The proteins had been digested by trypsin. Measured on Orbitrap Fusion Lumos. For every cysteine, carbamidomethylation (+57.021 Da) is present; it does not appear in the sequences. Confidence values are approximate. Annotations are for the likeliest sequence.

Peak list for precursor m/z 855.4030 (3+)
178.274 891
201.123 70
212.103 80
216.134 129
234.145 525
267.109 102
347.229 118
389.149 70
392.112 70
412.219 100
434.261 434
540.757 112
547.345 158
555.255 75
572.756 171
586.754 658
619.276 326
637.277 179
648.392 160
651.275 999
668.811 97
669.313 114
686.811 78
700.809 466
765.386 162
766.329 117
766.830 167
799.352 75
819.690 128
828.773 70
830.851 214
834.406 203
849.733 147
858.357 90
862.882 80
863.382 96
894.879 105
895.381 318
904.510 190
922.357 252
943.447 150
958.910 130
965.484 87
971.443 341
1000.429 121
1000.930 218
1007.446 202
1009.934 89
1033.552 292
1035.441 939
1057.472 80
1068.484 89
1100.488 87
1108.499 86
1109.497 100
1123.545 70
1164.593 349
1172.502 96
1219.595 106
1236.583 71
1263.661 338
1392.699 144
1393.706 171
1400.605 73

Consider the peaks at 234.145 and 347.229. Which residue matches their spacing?
Between the peaks lies a gap of 113.084, matching leucine or isoleucine (L/I), for which the residue mass is 113.084.

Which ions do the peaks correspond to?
[(651.275, "b11++"), (1035.441, "b9"), (586.754, "b10++"), (234.145, "y2"), (700.809, "b12++"), (434.261, "y4"), (1164.593, "y10"), (971.443, "b9-CH4SO"), (1263.661, "y11"), (1033.552, "y9"), (922.357, "b8"), (1000.930, "b17-H2O++ iso1"), (830.851, "b14++"), (1007.446, "a9"), (904.510, "y8"), (1393.706, "y12 iso1"), (766.830, "b13++ iso1"), (765.386, "y13++"), (648.392, "y6"), (547.345, "y5"), (849.733, "precursor-NH3+++"), (1392.699, "y12"), (958.910, "b16++"), (216.134, "y2-H2O"), (1000.429, "b17-H2O++"), (347.229, "y3"), (766.329, "b13++"), (894.879, "b15++"), (267.109, "internal HE"), (1109.497, "b19++"), (1172.502, "b10"), (858.357, "b8-CH4SO"), (1100.488, "b19-H2O++"), (1108.499, "b10-CH4SO"), (1400.605, "b12"), (201.123, "internal IS"), (392.112, "b3"), (389.149, "internal MEQ")]

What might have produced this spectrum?
M(ox)DESDRTAIHEVMEQQTISISK (99%)

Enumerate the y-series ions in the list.
y2, y3, y4, y5, y6, y8, y9, y10, y11, y12 and y13.

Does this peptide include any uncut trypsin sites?
The chain stayed uncut after R6, which makes 1.

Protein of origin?
DNA replication licensing factor MCM7 (MCM7, P38132), residues 529 to 550.